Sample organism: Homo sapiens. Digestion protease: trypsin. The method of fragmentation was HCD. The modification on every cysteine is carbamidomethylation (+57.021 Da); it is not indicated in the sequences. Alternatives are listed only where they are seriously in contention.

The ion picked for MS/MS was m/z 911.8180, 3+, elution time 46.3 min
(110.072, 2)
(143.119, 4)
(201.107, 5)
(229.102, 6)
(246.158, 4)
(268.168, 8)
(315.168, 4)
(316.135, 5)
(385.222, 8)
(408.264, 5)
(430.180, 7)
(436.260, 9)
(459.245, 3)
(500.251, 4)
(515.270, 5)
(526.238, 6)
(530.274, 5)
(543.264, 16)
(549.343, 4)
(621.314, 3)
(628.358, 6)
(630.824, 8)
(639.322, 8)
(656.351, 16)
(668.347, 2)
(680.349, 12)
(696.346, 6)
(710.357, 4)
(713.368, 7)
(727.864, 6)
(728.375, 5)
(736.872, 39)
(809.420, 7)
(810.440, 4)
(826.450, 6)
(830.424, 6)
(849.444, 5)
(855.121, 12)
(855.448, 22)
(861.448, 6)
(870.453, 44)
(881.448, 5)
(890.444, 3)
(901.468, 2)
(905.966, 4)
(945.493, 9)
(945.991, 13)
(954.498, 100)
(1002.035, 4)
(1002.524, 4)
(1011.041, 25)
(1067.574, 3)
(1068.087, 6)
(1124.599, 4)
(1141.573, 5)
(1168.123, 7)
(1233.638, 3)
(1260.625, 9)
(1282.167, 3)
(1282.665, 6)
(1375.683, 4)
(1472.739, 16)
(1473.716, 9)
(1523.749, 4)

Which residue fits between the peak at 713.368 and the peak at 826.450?
The spacing comes out at 113.082. That corresponds to leucine or isoleucine (L/I), residue mass 113.084.

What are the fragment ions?
- 385.222: y(3) +HTK
- 500.251: y(4) +D
- 1141.573: y(10)
- 1375.683: y(12) +PH
- 1472.739: y(13) +P
- 736.872: y(13)^2
- 870.453: y(16)^2 +PGL
- 905.966: y(17)^2 +A
- 954.498: y(18)^2 +P
- 1011.041: y(19)^2 +L
- 1067.574: y(20)^2 +L
- 1124.599: y(21)^2 +N
- 1168.123: y(22)^2 +S
- 1233.638: y(23)^2 +M
- 1282.167: y(24)^2 +P
- 855.121: y(24)^3
- 268.168: b(3) +VAP
- 713.368: b(7)
- 826.450: b(8) +L
- 1260.625: y(11)-H2O
- 727.864: y(13)-H2O^2
- 861.448: y(16)-H2O^2
- 945.493: y(18)-H2O^2
- 945.991: y(18)-NH3^2
- 1002.035: y(19)-H2O^2
- 1002.524: y(19)-NH3^2
- 696.346: b(7)-NH3
- 809.420: b(8)-NH3
- 143.119: a(2)
- 201.107: int PM-CO
- 229.102: int PM
- 315.168: int SNL
- 316.135: int PMS
- 430.180: int PMSN
- 436.260: int PAPGL
- 543.264: int PMSNL
- 656.351: int PMSNLL
- 110.072: imm H
- 855.448: y(24)^3 13C
- 1282.665: y(24)^2 13C

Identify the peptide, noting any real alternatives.
VAPMSNLLPAPGLPPHGQQAKEDHTK
Confidence: 99%
Could also be: n/a